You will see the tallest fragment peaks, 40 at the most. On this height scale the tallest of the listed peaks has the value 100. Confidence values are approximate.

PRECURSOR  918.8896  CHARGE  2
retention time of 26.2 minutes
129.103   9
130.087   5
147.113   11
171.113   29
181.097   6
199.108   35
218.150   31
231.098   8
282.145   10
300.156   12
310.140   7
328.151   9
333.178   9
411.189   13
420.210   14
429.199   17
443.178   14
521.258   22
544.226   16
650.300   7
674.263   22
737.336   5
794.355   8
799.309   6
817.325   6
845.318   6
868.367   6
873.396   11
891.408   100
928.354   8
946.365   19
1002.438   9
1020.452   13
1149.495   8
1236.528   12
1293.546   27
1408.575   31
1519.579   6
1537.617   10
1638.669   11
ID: TPTEDGSEEPGSETSDAK
Est. probability: 99%
Other candidates: none found
PTMs: none | Elemental formula: C72H113N19O37 | Precursor mass error: +5.5 ppm | Matched intensity: 94% | Bond coverage: 17 of 17 | Neutral mass: 1835.765 Da | Cleavage: one end was not made by the enzyme | Order not fixed by the main ion series: none
Peak annotations:
129.10 → y1-H2O+
130.09 → y1-NH3+
147.11 → y1+
171.11 → a2+
181.10 → b2-H2O+
199.11 → b2+
218.15 → y2+
231.10 → internal TE
282.15 → b3-H2O+
300.16 → b3+
310.14 → internal PTE-H2O
328.15 → internal PTE
333.18 → y3+
411.19 → b4-H2O+
420.21 → y4+
429.20 → b4+
443.18 → internal PTED
521.26 → y5+
544.23 → b5+
650.30 → y6+
737.34 → y7+
794.36 → y8+
799.31 → b8-H2O+
817.33 → b8+
868.37 → y17++
873.40 → y9-H2O+
891.41 → y9+
928.35 → b9-H2O+
946.37 → b9+
1002.44 → y10-H2O+
1020.45 → y10+
1149.50 → y11+
1236.53 → y12+
1293.55 → y13+
1408.58 → y14+
1537.62 → y15+
1638.67 → y16+

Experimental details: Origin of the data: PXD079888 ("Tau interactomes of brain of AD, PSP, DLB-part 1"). The biological source of the sample is Homo sapiens. Sample conditions: material: postmortem brain; clinical group: dementia with Lewy bodies; treatment: pull-down with T18 anti-misfolded tau antibody. Digestion: trypsin. Tandem mass spectra were obtained on Q Exactive by means of HCD fragmentation.